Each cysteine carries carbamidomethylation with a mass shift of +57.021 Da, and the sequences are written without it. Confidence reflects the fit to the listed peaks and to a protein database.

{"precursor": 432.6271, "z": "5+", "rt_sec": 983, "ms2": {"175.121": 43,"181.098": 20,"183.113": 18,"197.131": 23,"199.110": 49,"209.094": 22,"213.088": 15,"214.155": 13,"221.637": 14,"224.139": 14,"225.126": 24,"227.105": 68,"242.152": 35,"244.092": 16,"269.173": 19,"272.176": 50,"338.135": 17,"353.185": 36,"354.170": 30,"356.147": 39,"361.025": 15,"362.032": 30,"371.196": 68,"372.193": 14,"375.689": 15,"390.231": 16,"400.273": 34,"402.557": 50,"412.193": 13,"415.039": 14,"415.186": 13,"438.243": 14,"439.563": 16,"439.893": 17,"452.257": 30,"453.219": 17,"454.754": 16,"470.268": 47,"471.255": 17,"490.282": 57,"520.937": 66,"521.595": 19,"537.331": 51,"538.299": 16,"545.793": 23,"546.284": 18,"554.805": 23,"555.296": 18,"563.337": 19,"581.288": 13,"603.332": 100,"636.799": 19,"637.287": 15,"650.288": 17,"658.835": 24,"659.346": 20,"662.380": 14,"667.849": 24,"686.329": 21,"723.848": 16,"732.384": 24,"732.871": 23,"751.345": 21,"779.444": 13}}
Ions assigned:
175.121: y1
199.110: internal-EP-CO
209.094: internal-EP-H2O
214.155: a2
224.139: b2-H2O
225.126: b2-NH3
227.105: internal-EP
242.152: b2
269.173: y4^2
272.176: y2
353.185: b3-H2O
354.170: b3-NH3
356.147: internal-EPE
371.196: b3
372.193: internal-ENK
400.273: y3
402.557: y10^3
452.257: b4-H2O
454.754: y7^2
470.268: b4
490.282: y8^2
520.937: y13^3
537.331: y4
545.793: y9-H2O^2
546.284: y9-NH3^2
554.805: y9^2
581.288: b5-H2O
603.332: y10^2
658.835: y11-H2O^2
659.346: y11-NH3^2
667.849: y11^2
723.848: y12-NH3^2
732.384: y12^2
Leading candidate: QLEVEPEEPEAENKHKPR, secure
Elemental formula: C92H147N27O33; Error: +15.6 ppm; Share of listed intensity explained: 69%; Species: Homo sapiens; Residues the ladder does not order: Q1-L2, E12-K14

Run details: Organism of origin: Homo sapiens. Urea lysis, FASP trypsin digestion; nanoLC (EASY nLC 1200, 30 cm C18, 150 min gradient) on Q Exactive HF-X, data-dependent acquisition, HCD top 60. Sample conditions: strain: HK-2; material: cells. The proteins had been digested by trypsin. The fragments were produced by HCD.